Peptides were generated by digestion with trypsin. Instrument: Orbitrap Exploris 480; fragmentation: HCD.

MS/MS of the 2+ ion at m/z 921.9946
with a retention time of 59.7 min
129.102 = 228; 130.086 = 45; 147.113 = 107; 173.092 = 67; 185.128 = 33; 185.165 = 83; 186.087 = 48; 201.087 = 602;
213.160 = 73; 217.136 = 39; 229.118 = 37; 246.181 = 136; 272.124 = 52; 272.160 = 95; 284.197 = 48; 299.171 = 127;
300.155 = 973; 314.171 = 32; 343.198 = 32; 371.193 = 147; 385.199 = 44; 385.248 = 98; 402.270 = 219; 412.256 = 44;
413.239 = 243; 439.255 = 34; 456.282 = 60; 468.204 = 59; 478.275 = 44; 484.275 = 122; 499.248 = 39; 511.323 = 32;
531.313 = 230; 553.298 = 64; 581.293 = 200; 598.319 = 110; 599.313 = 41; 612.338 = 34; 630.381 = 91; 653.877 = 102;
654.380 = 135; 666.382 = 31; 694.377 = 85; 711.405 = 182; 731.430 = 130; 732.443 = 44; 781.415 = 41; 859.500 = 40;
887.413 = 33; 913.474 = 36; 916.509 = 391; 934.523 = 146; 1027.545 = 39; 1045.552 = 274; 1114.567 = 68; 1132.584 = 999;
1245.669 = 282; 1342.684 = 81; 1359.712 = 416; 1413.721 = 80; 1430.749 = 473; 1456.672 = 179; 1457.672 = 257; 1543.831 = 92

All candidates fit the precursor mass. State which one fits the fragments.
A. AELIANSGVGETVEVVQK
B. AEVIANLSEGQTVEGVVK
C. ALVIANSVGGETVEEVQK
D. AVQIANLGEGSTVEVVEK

Option B. b and y ions matched: 4 for A, 19 for B, 3 for C and 3 for D.

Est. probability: 0.99
Explained peaks: 147.113 is y1, 246.181 is y2, 402.270 is y4, 531.313 is y5, 630.381 is y6, 731.430 is y7, 916.509 is y9, 1045.552 is y10, 1132.584 is y11, 1245.669 is y12, 1359.712 is y13, 1430.749 is y14, 1543.831 is y15, 201.087 is b2, 300.155 is b3, 413.239 is b4, 484.275 is b5, 598.319 is b6, 711.405 is b7, 129.102 is y1-H2O, 130.086 is y1-NH3, 385.248 is y4-NH3, 1027.545 is y10-H2O, 1114.567 is y11-H2O, 1342.684 is y13-NH3, 1413.721 is y14-NH3, 581.293 is b6-NH3, 694.377 is b7-NH3, 781.415 is b8-NH3, 173.092 is a2, 272.160 is a3, 456.282 is a5, 913.474 is precursor-NH3^2, 185.128 is int(IA), 185.165 is int(VI-CO), 186.087 is int(AN), 213.160 is int(VI), 229.118 is int(EV), 284.197 is int(VIA), 299.171 is int(IAN), 412.256 is int(IANL)